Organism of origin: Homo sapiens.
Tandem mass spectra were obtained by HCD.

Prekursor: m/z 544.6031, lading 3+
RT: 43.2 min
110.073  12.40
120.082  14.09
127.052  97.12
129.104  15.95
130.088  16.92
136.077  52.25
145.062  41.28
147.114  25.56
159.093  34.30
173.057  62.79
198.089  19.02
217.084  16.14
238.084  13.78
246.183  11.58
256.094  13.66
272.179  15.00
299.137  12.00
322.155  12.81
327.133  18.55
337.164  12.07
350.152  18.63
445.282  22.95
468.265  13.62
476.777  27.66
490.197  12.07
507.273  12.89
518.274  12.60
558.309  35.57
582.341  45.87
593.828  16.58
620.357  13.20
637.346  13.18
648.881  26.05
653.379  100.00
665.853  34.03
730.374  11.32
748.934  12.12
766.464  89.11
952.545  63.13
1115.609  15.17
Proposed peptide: GDEGSAYWIAHQAVK
Match probability: 99%
Formula: C73H106N20O23; Calculated mass: 1630.7740 Da; Error: +8.3 ppm; Backbone bonds with an ion: 12 of 14; Species: Homo sapiens
Annotated peaks: 110.073 is H immonium | 129.104 is y1-18 | 130.088 is y1-17 | 136.077 is Y immonium | 145.062 is a2 | 147.114 is y1 | 159.093 is W immonium | 173.057 is b2 | 246.183 is y2 | 322.155 is internal YW-28 | 337.164 is internal AHQ | 350.152 is internal YW | 445.282 is y4 | 468.265 is y8-17^2 | 476.777 is y8^2 | 558.309 is y9^2 | 582.341 is y5 | 593.828 is y10^2 | 637.346 is y11^2 | 653.379 is y6 | 665.853 is y12^2 | 730.374 is y13^2 | 766.464 is y7 | 952.545 is y8 | 1115.609 is y9